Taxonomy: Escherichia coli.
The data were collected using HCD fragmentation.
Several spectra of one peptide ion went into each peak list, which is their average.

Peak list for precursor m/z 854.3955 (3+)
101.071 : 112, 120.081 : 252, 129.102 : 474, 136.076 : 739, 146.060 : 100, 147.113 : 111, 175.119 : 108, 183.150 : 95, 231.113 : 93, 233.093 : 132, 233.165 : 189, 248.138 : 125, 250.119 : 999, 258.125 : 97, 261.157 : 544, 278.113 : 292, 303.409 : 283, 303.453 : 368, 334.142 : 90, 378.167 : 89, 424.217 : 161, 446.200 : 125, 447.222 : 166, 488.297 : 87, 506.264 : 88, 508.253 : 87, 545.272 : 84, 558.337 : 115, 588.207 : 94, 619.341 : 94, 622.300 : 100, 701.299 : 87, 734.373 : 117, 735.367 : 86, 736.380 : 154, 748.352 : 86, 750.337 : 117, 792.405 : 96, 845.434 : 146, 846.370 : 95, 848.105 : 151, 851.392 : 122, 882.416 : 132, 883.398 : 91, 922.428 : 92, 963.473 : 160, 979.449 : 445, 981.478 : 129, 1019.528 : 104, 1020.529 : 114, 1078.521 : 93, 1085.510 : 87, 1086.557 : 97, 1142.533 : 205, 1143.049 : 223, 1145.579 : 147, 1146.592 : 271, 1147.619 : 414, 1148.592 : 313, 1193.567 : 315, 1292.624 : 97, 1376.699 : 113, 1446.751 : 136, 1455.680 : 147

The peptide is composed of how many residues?
21 residues in total.

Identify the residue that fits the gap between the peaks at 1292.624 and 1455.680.
The residue mass of tyrosine (Y) is 163.063, which matches the gap of 163.056.

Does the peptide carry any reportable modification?
Yes. To report: oxidation on F19.

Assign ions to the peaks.
mz,ion
120.081,imm(F)
129.102,y1-H2O
136.076,imm(Y)
147.113,y1
250.119,a2
261.157,y2
278.113,b2
378.167,internal-YVD
424.217,y3
506.264,internal-KYVD
750.337,y5
851.392,y6
922.428,y7
979.449,y8
1078.521,y9
1142.533,y19++
1143.049,y19++ isotope
1292.624,y11
1455.680,y12

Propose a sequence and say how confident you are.
* NYDDEDILKYVDVGATYYF[Oxidation]NK, 99%

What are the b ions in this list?
b2.

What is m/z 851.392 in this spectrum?
It is y6 at m/z 851.392: the last 6 residues (TYYFNK), charge 1+.

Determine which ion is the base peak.
At m/z 250.119 the ion is a2, which denotes the first 2 residues (NY), charge 1+, minus CO.

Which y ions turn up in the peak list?
y1, y2, y3, y5, y6, y7, y8, y9, y11, y12 and y19.